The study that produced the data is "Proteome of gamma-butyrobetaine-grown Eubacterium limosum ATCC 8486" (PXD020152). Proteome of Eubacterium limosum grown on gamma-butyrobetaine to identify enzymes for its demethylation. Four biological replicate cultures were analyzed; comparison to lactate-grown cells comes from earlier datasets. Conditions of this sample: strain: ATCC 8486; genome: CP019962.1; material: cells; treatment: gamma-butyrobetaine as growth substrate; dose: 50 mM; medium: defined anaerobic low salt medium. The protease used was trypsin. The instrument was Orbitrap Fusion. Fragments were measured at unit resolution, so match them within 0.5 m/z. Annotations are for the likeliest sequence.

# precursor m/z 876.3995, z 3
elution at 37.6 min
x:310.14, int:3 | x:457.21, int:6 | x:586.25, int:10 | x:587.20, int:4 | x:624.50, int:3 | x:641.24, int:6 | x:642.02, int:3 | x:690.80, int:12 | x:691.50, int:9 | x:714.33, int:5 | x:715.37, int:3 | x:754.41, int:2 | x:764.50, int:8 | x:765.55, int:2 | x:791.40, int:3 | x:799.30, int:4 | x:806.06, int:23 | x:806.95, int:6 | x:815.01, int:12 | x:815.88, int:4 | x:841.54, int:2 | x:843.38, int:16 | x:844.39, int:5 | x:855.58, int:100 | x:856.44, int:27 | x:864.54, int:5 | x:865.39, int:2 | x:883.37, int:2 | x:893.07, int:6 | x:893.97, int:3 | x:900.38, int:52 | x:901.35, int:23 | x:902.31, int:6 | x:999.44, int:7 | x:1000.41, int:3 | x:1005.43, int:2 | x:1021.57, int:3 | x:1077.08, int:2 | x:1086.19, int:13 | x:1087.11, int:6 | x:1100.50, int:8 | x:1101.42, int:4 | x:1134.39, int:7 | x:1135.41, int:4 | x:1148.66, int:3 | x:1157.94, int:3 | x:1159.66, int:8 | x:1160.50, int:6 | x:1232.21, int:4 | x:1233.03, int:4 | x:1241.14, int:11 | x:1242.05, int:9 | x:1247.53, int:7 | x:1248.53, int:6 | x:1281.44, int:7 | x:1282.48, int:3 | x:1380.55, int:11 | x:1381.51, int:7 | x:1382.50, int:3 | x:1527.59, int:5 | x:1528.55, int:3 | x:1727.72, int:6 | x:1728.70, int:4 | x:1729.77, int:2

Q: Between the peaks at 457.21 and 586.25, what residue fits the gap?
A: With a residue mass of 129.04, glutamate (E) matches the gap of 129.04.

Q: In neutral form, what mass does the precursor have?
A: Neutral mass = 3 × (m/z − 1.00728) = 2626.177 Da.

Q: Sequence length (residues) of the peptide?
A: It contains 22 residues.

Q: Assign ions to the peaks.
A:
- y2, 310.14
- y3, 457.21
- y4, 586.25
- y5, 714.33
- y6, 843.38
- y7, 900.38
- y8, 999.44
- y9, 1100.50
- y10, 1247.53
- b9, 1005.43
- b10, 1134.39
- b11, 1281.44
- b11(2+), 641.24
- b12, 1380.55
- b12(2+), 690.80
- b13, 1527.59
- b13(2+), 764.50
- b14(2+), 815.01
- b15, 1727.72
- b15(2+), 864.54
- b16(2+), 893.07
- b18(2+), 1021.57
- b19(2+), 1086.19
- b20(2+), 1159.66
- b21(2+), 1241.14
- y7-17, 883.37
- b14-18(2+), 806.06
- b15-18(2+), 855.58
- y4 iso1, 587.20
- y5 iso1, 715.37
- y6 iso1, 844.39
- y7 iso1, 901.35
- y8 iso1, 1000.41
- y9 iso1, 1101.42
- b10 iso1, 1135.41
- y10 iso1, 1248.53
- b11 iso1, 1282.48
- b12 iso1, 1381.51
- b13 iso1, 1528.55
- b15 iso1, 1728.70

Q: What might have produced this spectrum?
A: TLVC(cam)QDC(cam)GAEFVFTVGEQEFYK
Certainty: 99%
Competing matches: none

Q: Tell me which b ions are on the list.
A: b9, b10, b11, b12, b13, b14, b15, b16, b18, b19, b20 and b21.

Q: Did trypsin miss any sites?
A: None present.

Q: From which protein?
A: Cytochrome C551 (B2M23_17685, A0AAC9QWZ1), residues 5 to 26.

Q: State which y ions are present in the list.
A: y2, y3, y4, y5, y6, y7, y8, y9 and y10.